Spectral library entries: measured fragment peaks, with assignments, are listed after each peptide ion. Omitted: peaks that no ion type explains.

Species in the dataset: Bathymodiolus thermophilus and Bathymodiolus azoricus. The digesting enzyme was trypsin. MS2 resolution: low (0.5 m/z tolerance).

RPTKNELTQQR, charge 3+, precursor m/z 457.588
175.22 8 y1
254.22 18 b2
303.26 9 y2
363.96 21 b6++
420.52 32 b7++
431.28 33 y3
445.04 15 y7++
451.95 99 precursor-H2O+++
483.42 28 b4
484.44 6 b4 iso1
532.40 100 y4
533.34 18 y4 iso1
559.64 9 y9++
598.80 11 b10++ or y10-H2O++
607.92 16 y10++
645.39 40 y5
774.52 7 y6
Confidence: 99%

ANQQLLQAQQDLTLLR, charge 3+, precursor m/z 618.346
288.36 11 y2
401.40 12 y3
442.20 4 b4
493.98 10 y8++
502.44 20 y4
520.43 9 y9-H2O++
529.45 43 y9++
555.34 36 b5
556.38 5 b5 iso1
562.30 11 b10++
593.59 100 y10++
650.11 74 y11++
668.33 40 b6
669.44 7 b6 iso1
676.37 15 b12++
706.60 11 y12++
727.18 17 b13++
730.59 12 y6
731.58 6 y6 iso1
761.72 9 y13-H2O++
779.45 7 b7-NH3
796.35 21 b7
797.43 7 b7 iso1
840.15 44 b15++
858.58 20 y7
867.49 4 b8
1057.65 5 y9
Confidence: 99%

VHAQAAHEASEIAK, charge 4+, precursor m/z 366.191
147.11 11 y1
218.09 34 y2
237.21 7 b2
331.32 66 y3
458.49 81 b9++
493.00 59 b10-H2O++
501.81 44 b10++
513.98 43 y10++
566.33 100 b11++
Confidence: 99%